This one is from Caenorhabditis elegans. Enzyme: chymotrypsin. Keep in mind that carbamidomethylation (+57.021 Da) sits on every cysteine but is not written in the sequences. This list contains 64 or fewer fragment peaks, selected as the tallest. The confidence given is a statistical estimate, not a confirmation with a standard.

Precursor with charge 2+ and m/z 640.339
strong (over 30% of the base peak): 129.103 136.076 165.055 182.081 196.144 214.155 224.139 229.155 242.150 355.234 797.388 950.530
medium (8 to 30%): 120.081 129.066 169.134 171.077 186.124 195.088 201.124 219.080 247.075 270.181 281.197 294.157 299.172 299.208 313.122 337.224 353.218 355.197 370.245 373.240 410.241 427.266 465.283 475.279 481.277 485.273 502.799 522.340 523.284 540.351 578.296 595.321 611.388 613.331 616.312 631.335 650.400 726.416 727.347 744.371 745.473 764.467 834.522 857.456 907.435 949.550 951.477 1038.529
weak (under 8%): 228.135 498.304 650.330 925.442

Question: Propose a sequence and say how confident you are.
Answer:
#1 QLLQGKLADMY	confident

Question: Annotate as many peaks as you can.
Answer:
ion	m/z
Imm-Y	136.08
y1	182.08
internal-GK	186.12
a2	214.16
internal-DM-CO	219.08
b2-H2O	224.14
b2	242.15
internal-DM	247.08
internal-LQG	299.17
internal-GKL	299.21
y2	313.12
b3-H2O	337.22
b3	355.23
internal-GKLA	370.25
internal-LQGK	427.27
b4-H2O	465.28
b9-H2O^2	475.28
b5-NH3	523.28
prec-H2O^2	631.34
b6-H2O	650.40
b7-NH3	764.47
y7	797.39
b8-H2O	834.52
y8-H2O	907.44
y8	925.44
b9-H2O	949.55
b9-NH3	950.53
y9	1038.53

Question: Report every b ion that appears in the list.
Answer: b2 and b3.

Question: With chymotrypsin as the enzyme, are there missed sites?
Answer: 3, C-terminal to L2, L3 and L7.